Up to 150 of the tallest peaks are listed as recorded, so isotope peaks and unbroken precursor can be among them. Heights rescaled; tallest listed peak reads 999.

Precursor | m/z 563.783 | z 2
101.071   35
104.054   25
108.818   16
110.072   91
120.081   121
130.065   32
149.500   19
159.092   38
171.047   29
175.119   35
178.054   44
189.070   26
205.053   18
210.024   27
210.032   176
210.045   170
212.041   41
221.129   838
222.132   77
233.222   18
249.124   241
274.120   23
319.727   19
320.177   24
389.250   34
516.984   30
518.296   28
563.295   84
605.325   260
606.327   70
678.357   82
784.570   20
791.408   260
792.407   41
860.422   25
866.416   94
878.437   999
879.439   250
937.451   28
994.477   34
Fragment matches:
* 175.119 = y1
* 389.250 = y3
* 518.296 = y4
* 605.325 = y5
* 791.408 = y6
* 878.437 = y7
* 249.124 = b2
* 860.422 = y7-H2O
* 221.129 = a2
* 274.120 = SW internal
* 120.081 = imm F
* 159.092 = imm W
* 222.132 = a2 iso1
* 606.327 = y5 iso1
* 792.407 = y6 iso1
* 879.439 = y7 iso1
Possible identities:
#1 TFSWSETLR (prob. 0.99)
Elemental formula: C51H75N13O16 | Monoisotopic mass: 1125.5455 Da | Matched intensity: 74% | Protein's organism: Homo sapiens | Observed mass: 1125.551 Da

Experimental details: Source species: Homo sapiens. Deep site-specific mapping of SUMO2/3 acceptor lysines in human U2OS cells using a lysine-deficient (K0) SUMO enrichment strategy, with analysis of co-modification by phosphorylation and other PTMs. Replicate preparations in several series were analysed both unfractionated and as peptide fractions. Conditions of this sample: strain: U2OS; material: cells; method: Q Exactive HF; fraction: F4. The sample was digested using trypsin. Fragmentation used: HCD.